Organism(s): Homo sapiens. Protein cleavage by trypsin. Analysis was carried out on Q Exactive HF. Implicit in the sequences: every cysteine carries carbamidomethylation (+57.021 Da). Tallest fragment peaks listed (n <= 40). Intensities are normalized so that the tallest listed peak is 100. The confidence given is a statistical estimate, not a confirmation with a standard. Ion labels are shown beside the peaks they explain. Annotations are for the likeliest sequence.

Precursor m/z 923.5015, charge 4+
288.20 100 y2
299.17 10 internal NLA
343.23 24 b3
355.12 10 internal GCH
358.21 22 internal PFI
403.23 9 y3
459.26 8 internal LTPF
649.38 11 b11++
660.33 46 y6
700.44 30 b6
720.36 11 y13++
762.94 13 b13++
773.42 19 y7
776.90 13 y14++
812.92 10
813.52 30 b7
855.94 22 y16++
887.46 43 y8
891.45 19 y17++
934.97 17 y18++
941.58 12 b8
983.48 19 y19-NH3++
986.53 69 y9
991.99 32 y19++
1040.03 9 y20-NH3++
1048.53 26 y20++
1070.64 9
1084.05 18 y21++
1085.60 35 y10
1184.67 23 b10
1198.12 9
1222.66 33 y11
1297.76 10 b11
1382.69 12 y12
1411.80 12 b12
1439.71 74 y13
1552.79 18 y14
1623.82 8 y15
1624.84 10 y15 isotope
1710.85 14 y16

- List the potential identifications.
  KLTPFIIQENLNLALNSASAIGCHVVNIGAEDLR
Confidence: firm
Not ruled out: none in contention

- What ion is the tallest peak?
  The signal at m/z 288.20 is annotated y2: the last 2 residues (LR), charge 1+.